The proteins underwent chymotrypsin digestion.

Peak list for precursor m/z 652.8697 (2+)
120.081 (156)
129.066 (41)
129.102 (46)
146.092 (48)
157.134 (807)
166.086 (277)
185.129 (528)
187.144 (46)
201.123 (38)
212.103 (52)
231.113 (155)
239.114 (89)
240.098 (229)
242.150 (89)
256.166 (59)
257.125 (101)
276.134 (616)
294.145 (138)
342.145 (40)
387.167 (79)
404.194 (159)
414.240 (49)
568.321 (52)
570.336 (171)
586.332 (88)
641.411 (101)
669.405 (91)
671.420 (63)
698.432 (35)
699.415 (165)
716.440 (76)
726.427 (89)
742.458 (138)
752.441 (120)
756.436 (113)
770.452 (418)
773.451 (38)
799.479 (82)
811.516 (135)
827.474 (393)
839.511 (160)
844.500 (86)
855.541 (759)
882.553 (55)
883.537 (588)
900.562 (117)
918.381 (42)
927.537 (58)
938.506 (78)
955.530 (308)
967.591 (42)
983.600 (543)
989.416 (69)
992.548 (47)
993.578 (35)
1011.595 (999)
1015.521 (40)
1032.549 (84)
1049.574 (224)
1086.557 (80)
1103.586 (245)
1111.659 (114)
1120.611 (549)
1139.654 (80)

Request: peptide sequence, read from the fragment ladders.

The precursor sits at m/z 652.8697 with charge 2+, so the neutral mass is 1303.725 Da.

y ions read from the C-terminal end; the starting point is water plus a proton (19.018):
y1 166.086: +147.068 = F
y2 294.145: +128.059 = Q
y? 992.548: +698.403 = a gap, left open
y? 1049.574: +57.026 = G
y? 1120.611: +71.037 = A
Spacing between the final y ion and MH+: 184.12 = a gap, perhaps A + L/I

b ladder from the N-terminus, baseline proton = 1.007:
b2 185.129: +184.122 = a gap, perhaps A + L/I
b3 256.166: +71.037 = A
b? 570.336: +314.170 = a gap, perhaps K + W
b? 669.405: +99.069 = V
b? 770.452: +101.047 = T
b? 883.537: +113.085 = L/I
b? 1011.595: +128.058 = Q
b? 1139.654: +128.059 = Q
Beyond the last b ion, up to the whole peptide (MH+, less water): 147.07 = F

Across the two ladders, b 570.336 to the complement of y 992.548: 257.14 = a gap, perhaps E + K, or R + T

Together the steps give <gap 184.122>AG<gap 257.14>VTLQQF, with each open stretch written as its mass. I and L are not distinguished.

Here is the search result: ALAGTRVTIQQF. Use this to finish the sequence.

184.122 Da is AL, whose residues add up to 184.121.
257.14 Da is TR, whose residues add up to 257.149.
Its calculated mass is 1303.725 Da, and the precursor gives 1303.725.

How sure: 99%
Annotation: 1011.595 = b(10); 157.134 = a(2); 855.541 = a(9); 276.134 = y(2)-H2O; 883.537 = b(9); 1120.611 = y(10); 983.600 = a(10); 185.129 = b(2); 770.452 = b(8); 166.086 = y(1); 1103.586 = y(10)-NH3; 1049.574 = y(9); 570.336 = b(6); 404.194 = y(3)-H2O; 120.081 = immonium F; 294.145 = y(2); 742.458 = a(8); 752.441 = b(8)-H2O; 1111.659 = a(11); 257.125 = int. QQ; 641.411 = a(7); 669.405 = b(7); 242.150 = int. IQ; 1032.549 = y(9)-NH3; 1139.654 = b(11); 256.166 = b(3); 992.548 = y(8); 129.066 = int. AG; 201.123 = int. VT; 993.578 = b(10)-H2O